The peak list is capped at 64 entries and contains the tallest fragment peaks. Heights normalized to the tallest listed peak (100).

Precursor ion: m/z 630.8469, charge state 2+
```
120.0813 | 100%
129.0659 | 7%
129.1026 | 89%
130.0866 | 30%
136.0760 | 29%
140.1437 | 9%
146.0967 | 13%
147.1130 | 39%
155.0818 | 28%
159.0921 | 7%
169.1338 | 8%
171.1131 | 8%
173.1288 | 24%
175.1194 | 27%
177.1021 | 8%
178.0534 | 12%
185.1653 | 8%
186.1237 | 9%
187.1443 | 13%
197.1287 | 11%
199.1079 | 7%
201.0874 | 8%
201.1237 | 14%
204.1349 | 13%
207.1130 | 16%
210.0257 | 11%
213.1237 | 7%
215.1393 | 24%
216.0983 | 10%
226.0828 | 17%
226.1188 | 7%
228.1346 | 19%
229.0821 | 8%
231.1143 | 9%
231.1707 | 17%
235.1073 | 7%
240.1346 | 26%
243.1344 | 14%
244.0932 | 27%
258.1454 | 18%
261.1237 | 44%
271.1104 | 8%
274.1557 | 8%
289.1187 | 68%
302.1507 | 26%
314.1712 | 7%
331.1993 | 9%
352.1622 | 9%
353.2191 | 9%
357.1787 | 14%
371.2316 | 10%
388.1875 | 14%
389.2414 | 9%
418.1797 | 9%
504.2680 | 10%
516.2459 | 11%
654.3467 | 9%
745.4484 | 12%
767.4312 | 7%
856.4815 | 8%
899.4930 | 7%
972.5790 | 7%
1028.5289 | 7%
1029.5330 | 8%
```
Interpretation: [Delta:H(2)C(2)]-FDVQLKDLEK
Estimated confidence: highly likely, 85%
Monoisotopic mass: 1259.6762 Da
Precursor error: +2.5 ppm
Intensity explained: 45%
Backbone bonds with an ion: 6 of 9
Protein: Small ribosomal subunit protein uS8 (RPS15A, P62244)
Protein's organism: Homo sapiens
Observed mass: 1259.679 Da
Order taken from the database: F1-D2, L5-K6, L8-E9
Explained peaks: 120.08 (imm. F) | 129.10 (y1-18) | 130.09 (y1-17) | 146.10 (a1) | 147.11 (y1) | 258.15 (y2-18) | 261.12 (a2) | 271.11 (b2-18) | 289.12 (b2) | 371.23 (y3-18) | 388.19 (b3) | 389.24 (y3) | 504.27 (y4) | 516.25 (b4) | 745.45 (y6) | 856.48 (y7-17) | 972.58 (y8)

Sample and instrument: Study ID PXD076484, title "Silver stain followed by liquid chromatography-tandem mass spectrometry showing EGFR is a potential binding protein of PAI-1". Biological source: Homo sapiens. The study sought proteins binding plasminogen activator inhibitor-1 (PAI-1, SERPINE1) in human pancreatic ductal adenocarcinoma cells. Flag-tagged PAI-1 was immunoprecipitated from Panc-1 cells, separated by gel with silver staining, and analysed by LC-MS/MS; EGFR emerged as a candidate binding partner. Conditions of this sample: strain: Panc-1; material: pancreatic ductal adenocarcinoma cells; treatment: pull-down with bait Flag-PAI-1; extract: anti-Flag immunoprecipitate. Proteins were subjected to digestion with trypsin. Instrument: Q Exactive Plus; fragmentation: HCD.